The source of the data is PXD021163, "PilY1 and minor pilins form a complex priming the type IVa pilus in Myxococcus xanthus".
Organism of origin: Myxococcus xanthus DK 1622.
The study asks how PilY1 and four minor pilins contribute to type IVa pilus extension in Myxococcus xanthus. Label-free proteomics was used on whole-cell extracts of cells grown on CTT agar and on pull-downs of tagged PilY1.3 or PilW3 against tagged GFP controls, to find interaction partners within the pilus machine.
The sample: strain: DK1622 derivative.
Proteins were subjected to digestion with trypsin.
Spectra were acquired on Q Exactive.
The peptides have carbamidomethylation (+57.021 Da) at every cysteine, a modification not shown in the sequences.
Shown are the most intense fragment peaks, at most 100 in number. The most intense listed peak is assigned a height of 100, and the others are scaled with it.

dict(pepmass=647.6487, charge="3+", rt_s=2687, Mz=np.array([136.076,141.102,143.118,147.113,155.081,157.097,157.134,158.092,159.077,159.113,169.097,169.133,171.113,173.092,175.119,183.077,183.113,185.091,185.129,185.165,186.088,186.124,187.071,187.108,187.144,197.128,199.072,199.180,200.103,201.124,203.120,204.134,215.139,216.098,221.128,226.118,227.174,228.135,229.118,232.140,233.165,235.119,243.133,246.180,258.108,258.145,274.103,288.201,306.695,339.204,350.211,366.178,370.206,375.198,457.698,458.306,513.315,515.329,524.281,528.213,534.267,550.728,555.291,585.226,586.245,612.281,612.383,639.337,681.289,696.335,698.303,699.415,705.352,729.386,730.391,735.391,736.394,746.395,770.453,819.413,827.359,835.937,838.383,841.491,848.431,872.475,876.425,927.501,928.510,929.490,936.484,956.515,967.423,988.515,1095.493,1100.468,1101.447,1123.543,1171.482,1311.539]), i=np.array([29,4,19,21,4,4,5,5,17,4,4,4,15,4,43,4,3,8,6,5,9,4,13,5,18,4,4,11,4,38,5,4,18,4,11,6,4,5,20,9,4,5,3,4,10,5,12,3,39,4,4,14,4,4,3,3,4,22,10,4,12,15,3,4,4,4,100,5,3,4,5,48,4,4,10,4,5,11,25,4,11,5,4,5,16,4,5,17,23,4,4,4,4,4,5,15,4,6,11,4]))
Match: MMQHGLESADAASPGALVR, probability 0.99
Modifications: none | Formula: C80H133N25O27S2 | Monoisotopic mass: 1939.9244 Da | Error: -0.1 ppm | Share of listed intensity explained: 40% | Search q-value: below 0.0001 | Source protein: Peptidase, M50A (S2P protease) subfamily (MXAN_2567, Q1D987) | Location: 236-254 | Organism: Myxococcus xanthus | Residues whose order the peaks leave open: M1-H4, A16-V18
Labelled peaks: y1-NH3 = 158.092, y1 = 175.119, int. PGA = 226.118, int. ADA = 258.108, int. SAD = 274.103, y6^2+ = 306.695, int. PGAL = 339.204, y7^2+ = 350.211, b8^2+ = 457.698, y4 = 458.306, y5 = 515.329, b4 = 528.213, b10^2+ = 550.728, b5 = 585.226, b11^2+ = 586.245, y6 = 612.383, b6-NH3 = 681.289, b6 = 698.303, y7 = 699.415, y8 = 770.453, b7 = 827.359, y9 = 841.491, y10 = 956.515, b9-H2O = 967.423, b11 = 1171.482, b13-H2O = 1311.539